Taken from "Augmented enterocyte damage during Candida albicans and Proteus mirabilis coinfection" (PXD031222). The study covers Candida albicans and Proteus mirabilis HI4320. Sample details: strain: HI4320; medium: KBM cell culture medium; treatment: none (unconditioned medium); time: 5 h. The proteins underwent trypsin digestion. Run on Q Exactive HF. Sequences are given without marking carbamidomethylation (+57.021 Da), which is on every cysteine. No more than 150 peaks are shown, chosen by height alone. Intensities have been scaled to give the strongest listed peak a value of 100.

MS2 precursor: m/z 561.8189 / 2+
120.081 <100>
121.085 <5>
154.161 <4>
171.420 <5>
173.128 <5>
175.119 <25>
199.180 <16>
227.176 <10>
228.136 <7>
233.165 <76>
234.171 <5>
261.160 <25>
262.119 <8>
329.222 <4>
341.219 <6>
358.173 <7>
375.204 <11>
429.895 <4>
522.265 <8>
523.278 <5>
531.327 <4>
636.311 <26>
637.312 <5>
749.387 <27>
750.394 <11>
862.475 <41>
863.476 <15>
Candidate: FIILNFAER
Reliability: very strong, 99%
Other candidates: n/a
Chemical formula: C54H83N13O13
Calculated mass: 1121.6233 Da
Backbone bonds with an ion: 6 of 8
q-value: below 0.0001
From protein: Tail-specific protease (C-terminal-processing peptidase) (prc, B4ETI8)
Taxon: Proteus mirabilis
Measured neutral mass: 1121.623 Da
Peak annotations: 175.12 y1 +R, 375.20 y3 +AE, 522.27 y4 +F, 636.31 y5 +N, 749.39 y6 +L, 862.48 y7 +I, 261.16 b2 +FI, 358.17 y3-NH3, 233.17 a2, 199.18 internal-II-CO, 227.18 internal-II, 228.14 internal-LN, 262.12 internal-NF, 341.22 internal-ILN, 120.08 imm(F), 121.09 imm(F) 13C, 234.17 a2 13C, 637.31 y5 13C, 750.39 y6 13C, 863.48 y7 13C